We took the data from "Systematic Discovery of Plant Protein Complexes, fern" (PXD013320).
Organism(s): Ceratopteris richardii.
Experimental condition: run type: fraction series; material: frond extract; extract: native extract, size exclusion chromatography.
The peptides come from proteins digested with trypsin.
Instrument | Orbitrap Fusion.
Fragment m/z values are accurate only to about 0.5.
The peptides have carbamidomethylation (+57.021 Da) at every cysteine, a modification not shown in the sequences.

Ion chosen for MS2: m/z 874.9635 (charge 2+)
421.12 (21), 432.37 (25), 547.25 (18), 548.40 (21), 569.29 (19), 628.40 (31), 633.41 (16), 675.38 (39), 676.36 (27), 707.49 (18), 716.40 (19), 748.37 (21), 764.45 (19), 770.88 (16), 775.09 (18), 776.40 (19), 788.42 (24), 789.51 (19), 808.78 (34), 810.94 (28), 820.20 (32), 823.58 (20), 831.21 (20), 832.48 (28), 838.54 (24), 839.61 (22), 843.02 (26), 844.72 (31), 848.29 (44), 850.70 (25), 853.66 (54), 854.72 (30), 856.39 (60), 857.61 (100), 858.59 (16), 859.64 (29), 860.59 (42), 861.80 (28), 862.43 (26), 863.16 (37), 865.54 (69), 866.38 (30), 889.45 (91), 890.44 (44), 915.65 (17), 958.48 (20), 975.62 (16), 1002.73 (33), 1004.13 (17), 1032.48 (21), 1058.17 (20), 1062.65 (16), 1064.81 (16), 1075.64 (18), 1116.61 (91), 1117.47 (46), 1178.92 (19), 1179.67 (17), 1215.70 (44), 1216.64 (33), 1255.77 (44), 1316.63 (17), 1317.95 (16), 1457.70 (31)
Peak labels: 432.37: y4, 547.25: y5 +D, 675.38: y6 +Q, 788.42: y7 +L, 889.45: y8 +T, 1002.73: y9 +L, 1116.61: y10 +N, 1215.70: y11 +V, 1457.70: y13 +EI, 421.12: b3 +YQE, 633.41: b5 +IV, 860.59: b7 +NL, 832.48: a7, 890.44: y8 isotope, 1117.47: y10 isotope, 1216.64: y11 isotope
Candidate: YQEIVNLTLQDGTVR (prob. 0.99)
Chemical formula: C76H125N21O26
Monoisotopic mass: 1747.9105 Da
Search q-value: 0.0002
Protein: Vacuolar proton pump subunit B (KP509_22G047600, A0A8T2S6Q1)
Protein positions: 40-54
Protein's organism: Ceratopteris richardii
Observed mass: 1747.912 Da
Order not shown by the fragments: Y1-Q2, G12-R15